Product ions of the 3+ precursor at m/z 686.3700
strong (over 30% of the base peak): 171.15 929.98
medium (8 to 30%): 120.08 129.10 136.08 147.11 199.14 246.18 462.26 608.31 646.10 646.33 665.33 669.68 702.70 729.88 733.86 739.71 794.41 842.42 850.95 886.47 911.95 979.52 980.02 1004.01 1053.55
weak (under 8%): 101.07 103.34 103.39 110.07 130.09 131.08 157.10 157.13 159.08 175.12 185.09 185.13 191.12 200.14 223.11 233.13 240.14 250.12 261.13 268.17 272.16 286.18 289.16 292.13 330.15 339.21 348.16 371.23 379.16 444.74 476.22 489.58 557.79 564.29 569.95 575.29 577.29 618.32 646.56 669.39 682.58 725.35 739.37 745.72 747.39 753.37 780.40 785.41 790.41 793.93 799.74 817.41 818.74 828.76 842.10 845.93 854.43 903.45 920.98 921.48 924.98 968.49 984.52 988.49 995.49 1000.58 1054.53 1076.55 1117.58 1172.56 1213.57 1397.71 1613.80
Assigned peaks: 147.11 y1 +K | 246.18 y2 +V | 462.26 y4 +SE | 577.29 y5 +D | 747.39 y7 +GL | 729.88 y13^2 | 794.41 y14^2 +E | 850.95 y15^2 +L | 886.47 y16^2 +A | 929.98 y17^2 +S | 979.52 y18^2 +V | 199.14 b2 +VV | 286.18 b3 +S | 785.41 b8 | 129.10 y1-H2O | 130.09 y1-NH3 | 920.98 y17-H2O^2 | 268.17 b3-H2O | 339.21 b4-H2O | 171.15 a2 | 131.08 int SA-CO | 157.13 int AL-CO | 159.08 int SA | 185.13 int AL | 371.23 int VSAL | 101.07 imm Q | 921.48 y17-H2O^2 isotope | 980.02 y18^2 isotope
Best candidate: VVSALEGELQRQGLDSEVK
Conf.: 99%
Modified residues: none | Calculated mass: 2056.0800 Da | Precursor error: +3.9 ppm | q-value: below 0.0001 | Organism: Acididesulfobacillus acetoxydans

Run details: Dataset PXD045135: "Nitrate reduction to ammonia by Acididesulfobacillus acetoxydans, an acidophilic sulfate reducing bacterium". Source organism: Acididesulfobacillus acetoxydans. The sample: strain: DSM 29876; material: cells; medium: anoxic basal medium with glycerol and yeast extract; time: mid-exponential phase; treatment: nitrate as electron acceptor (20 mM nitrate). Protein digestion was performed with trypsin. The instrument in this experiment was Orbitrap Exploris 480; ions were fragmented by HCD.